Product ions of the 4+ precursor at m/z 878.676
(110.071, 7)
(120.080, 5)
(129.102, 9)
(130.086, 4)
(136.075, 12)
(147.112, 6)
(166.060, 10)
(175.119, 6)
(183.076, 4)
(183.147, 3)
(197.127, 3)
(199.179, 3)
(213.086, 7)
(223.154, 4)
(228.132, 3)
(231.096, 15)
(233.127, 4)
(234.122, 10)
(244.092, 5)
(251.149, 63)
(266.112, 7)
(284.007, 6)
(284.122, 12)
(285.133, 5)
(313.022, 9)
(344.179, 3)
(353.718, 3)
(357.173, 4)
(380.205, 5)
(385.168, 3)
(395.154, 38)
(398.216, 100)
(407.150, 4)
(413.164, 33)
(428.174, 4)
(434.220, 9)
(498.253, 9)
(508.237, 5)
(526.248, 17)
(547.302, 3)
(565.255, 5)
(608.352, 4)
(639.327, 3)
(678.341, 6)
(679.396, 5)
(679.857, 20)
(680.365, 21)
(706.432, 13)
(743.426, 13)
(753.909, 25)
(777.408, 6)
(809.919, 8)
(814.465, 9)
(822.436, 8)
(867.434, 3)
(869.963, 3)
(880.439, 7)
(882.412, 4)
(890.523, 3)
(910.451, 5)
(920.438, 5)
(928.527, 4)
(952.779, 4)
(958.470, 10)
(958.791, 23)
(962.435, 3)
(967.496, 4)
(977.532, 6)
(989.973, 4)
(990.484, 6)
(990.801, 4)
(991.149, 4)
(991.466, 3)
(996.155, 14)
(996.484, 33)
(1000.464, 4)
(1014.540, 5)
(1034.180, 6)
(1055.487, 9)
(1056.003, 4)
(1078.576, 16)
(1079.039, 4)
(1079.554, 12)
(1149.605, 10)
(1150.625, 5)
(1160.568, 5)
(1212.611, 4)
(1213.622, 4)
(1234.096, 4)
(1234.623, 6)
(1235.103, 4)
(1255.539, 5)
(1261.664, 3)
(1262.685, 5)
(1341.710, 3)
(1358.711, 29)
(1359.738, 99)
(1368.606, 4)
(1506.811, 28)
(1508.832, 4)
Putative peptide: [Gln->pyro-Glu]-QATEILNEYFYSHLSNPYPSEEAKEELAKK (prob. 0.99)
Modifications: cyclisation to pyroglutamate on the N-terminus
Intensity explained: 30%
Measured neutral mass: 3510.675 Da
Fragment matches:
* 147.112 = y1
* 1261.664 = y11
* 1358.711 = y12
* 679.857 = y12++
* 809.919 = y14++
* 910.451 = y16++
* 1079.039 = y19++
* 1160.568 = y20++
* 1234.096 = y21++
* 920.438 = y23+++
* 996.155 = y25+++
* 183.076 = b2
* 284.122 = b3
* 413.164 = b4
* 526.248 = b5
* 639.327 = b6
* 882.412 = b8
* 129.102 = y1-H2O
* 130.086 = y1-NH3
* 266.112 = b3-H2O
* 395.154 = b4-H2O
* 508.237 = b5-H2O
* 385.168 = a4
* 498.253 = a5
* 344.179 = int(TEI)
* 357.173 = int(LNE)
* 407.150 = int(NEY)
* 110.071 = immonium H
* 120.080 = immonium F
* 136.075 = immonium Y
* 996.484 = y25+++ isotope

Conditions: Organism(s): Homo sapiens. Digestion enzyme: trypsin. The experiment used HCD for fragmentation.